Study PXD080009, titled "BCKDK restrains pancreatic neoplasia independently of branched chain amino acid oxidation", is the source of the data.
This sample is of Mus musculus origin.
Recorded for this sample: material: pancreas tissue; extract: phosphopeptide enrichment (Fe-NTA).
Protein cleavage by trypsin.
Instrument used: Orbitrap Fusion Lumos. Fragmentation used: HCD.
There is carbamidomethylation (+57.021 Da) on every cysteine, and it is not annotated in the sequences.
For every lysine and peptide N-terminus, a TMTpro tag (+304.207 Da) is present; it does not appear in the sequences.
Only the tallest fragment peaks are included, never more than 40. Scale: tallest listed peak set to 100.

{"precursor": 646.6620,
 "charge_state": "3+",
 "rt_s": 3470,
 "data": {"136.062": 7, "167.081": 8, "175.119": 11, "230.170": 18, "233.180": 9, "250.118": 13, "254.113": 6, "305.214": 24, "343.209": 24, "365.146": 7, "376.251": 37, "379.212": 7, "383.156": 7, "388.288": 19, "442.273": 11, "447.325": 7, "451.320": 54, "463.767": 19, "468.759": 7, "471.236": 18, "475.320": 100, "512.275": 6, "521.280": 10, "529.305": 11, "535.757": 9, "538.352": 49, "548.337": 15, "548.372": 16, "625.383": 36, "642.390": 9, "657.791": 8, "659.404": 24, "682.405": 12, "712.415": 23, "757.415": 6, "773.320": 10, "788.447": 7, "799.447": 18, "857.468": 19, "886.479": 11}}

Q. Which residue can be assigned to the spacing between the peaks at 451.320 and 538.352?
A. A residue mass of 87.032, that of serine (S), matches the observed gap of 87.032.

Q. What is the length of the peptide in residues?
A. A total of 13 residues.

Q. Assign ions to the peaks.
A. {"305.21": "whole tag", "376.25": "b1", "447.33": "a2", "451.32": "y1", "475.32": "b2", "538.35": "y2", "625.38": "y3", "659.40": "b4", "712.42": "y4", "788.45": "b5", "799.45": "y5", "857.47": "b6-H3PO4", "886.48": "y6"}

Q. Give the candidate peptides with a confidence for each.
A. AVPSES(ph)PSSSSSK (secure)

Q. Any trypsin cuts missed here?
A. No missed cleavages.

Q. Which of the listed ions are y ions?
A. y1, y2, y3, y4, y5 and y6.